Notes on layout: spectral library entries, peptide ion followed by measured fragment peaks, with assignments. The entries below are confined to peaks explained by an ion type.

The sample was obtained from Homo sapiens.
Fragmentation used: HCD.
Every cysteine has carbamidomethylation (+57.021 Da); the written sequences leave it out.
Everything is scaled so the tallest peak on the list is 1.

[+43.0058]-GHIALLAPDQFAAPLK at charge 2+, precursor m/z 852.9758
120.0808; 0.106 "imm(F)"
129.1023; 0.056 "y1-H2O"
147.1130; 0.090 "y1"
183.1492; 0.070 "internal-PL-CO"
210.0987; 0.128 "a2"
211.1445; 0.064 "internal-PL"
238.0936; 1.000 "b2"
260.1966; 0.042 "y2"
323.1831; 0.130 "a3"
341.1457; 0.148 "internal-PDQ"
351.1777; 0.520 "b3"
357.2499; 0.279 "y3"
422.2148; 0.710 "b4"
428.2866; 0.154 "y4"
488.2135; 0.055 "internal-PDQF"
499.3235; 0.072 "y5"
535.2991; 0.330 "b5"
559.2522; 0.108 "internal-PDQFA"
630.2898; 0.148 "internal-PDQFAA"
646.3935; 0.057 "y6"
648.3832; 0.098 "b6"
719.4199; 0.065 "b7"
774.4485; 0.043 "y7"
986.5316; 0.222 "y9"
1057.5690; 0.167 "y10"
1170.6517; 0.138 "y11"
1283.7352; 0.067 "y12"
1354.7749; 0.104 "y13"
1467.8700; 0.044 "y14"
Confidence in the match: 0.99

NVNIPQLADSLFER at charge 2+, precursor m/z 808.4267
120.0808; 0.084 "imm(F)"
175.1180; 0.059 "y1"
183.1115; 0.027 "internal-SL-H2O"
183.1483; 0.016 "internal-IP-CO"
186.1235; 0.160 "a2"
200.1389; 0.102 "internal-NI-CO"
201.1228; 0.016 "internal-SL"
211.1430; 0.051 "internal-IP"
214.1183; 0.450 "b2"
226.1165; 0.057 "internal-PQ"
228.1328; 0.059 "internal-NI"
300.1634; 0.044 "a3"
311.1342; 0.023 "b3-NH3"
328.1609; 0.472 "b3"
413.2473; 0.052 "a4"
441.2455; 0.112 "b4"
525.2680; 0.022 "internal-PQLAD"
588.3043; 0.238 "y10^2"
651.3458; 0.114 "y5"
766.3671; 0.045 "y6"
837.4050; 0.058 "y7"
950.4774; 0.046 "y8"
1078.5345; 0.016 "y9"
1158.5693; 0.017 "y10-NH3"
1175.6038; 1.000 "y10"
1288.6838; 0.026 "y11"
1402.7129; 0.042 "y12"
Confidence in the match: 0.99

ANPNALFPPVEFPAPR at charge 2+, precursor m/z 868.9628
120.0806; 0.034 "imm(F)"
169.1333; 0.044 "internal-PV-CO"
175.1192; 0.018 "y1"
184.1084; 0.032 "internal-NP-CO"
185.1275; 0.025 "internal-AL"
186.0869; 0.058 "b2"
197.1277; 0.055 "internal-PV"
212.1026; 0.212 "internal-NP"
255.1451; 0.057 "a3"
265.1299; 0.015 "b3-H2O"
272.1727; 0.020 "y2"
283.1397; 0.356 "b3"
294.1806; 0.022 "internal-PPV"
299.1706; 0.104 "internal-NAL"
380.1552; 0.047 "b4-NH3"
396.2244; 0.108 "internal-PNAL"
397.1837; 0.032 "b4"
423.2266; 0.042 "y4-NH3"
440.2626; 0.061 "y4"
451.1917; 0.071 "b5-NH3"
468.2201; 0.055 "b5"
505.2778; 0.042 "y9^2"
543.2923; 0.034 "internal-PNALF"
564.2772; 0.045 "b6-NH3"
581.3051; 0.032 "b6"
587.3295; 0.148 "y5"
711.3450; 0.028 "b7-NH3"
716.3659; 0.028 "y6"
728.3643; 0.025 "b7"
815.4293; 0.017 "y7"
912.4895; 0.083 "y8"
991.5383; 0.010 "y9-H2O"
992.5174; 0.058 "y9-NH3"
1009.5446; 1.000 "y9"
1156.6124; 0.276 "y10"
1269.6971; 0.114 "y11"
1340.7299; 0.051 "y12"
1454.7800; 0.016 "y13"
Confidence in the match: 0.99

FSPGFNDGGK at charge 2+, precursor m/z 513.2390
120.0807; 0.394 "imm(F)"
127.0866; 0.119 "internal-PG-CO"
129.1022; 0.242 "y1-H2O"
130.0864; 0.108 "y1-NH3"
147.1130; 0.130 "y1"
155.0818; 0.215 "internal-PG"
157.0974; 0.095 "internal-SP-CO"
167.0817; 0.061 "internal-SP-H2O"
185.0921; 0.095 "internal-SP"
186.1237; 0.079 "y2-H2O"
187.1077; 0.030 "y2-NH3"
204.1344; 0.146 "y2"
207.1128; 0.581 "a2"
235.1080; 0.167 "b2"
261.1558; 0.377 "y3"
302.1496; 0.070 "internal-PGF"
371.1723; 0.034 "b4-H2O"
376.1826; 0.127 "y4"
377.1457; 0.043 "internal-FND"
396.1875; 0.758 "y8^2"
416.1933; 0.087 "internal-PGFN"
434.1680; 0.029 "internal-GFND"
473.2001; 0.041 "y5-NH3"
490.2254; 0.233 "y5"
531.2195; 0.228 "internal-PGFND"
637.2941; 0.283 "y6"
676.3090; 0.041 "y7-H2O"
694.3156; 1.000 "y7"
773.3575; 0.059 "y8-H2O"
791.3683; 0.396 "y8"
Confidence in the match: 0.99

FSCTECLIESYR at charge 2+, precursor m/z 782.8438
102.0554; 0.128 "imm(E)"
120.0810; 1.000 "imm(F)"
133.0431; 0.395 "imm(C(cam))"
136.0758; 0.612 "imm(Y)"
175.1187; 0.411 "y1"
207.1128; 0.306 "a2"
215.1401; 0.078 "internal-IE-CO"
227.1766; 0.082 "internal-LI"
235.1082; 0.122 "b2"
243.1347; 0.076 "internal-IE"
262.0855; 0.101 "internal-CT"
338.1832; 0.107 "y2"
377.1273; 0.244 "b3-H2O"
425.2130; 0.345 "y3"
554.2557; 0.586 "y4"
667.3389; 0.423 "y5"
780.4160; 0.270 "y6"
940.4617; 0.635 "y7"
1069.4886; 0.334 "y8"
1170.5505; 0.474 "y9"
Confidence in the match: 0.99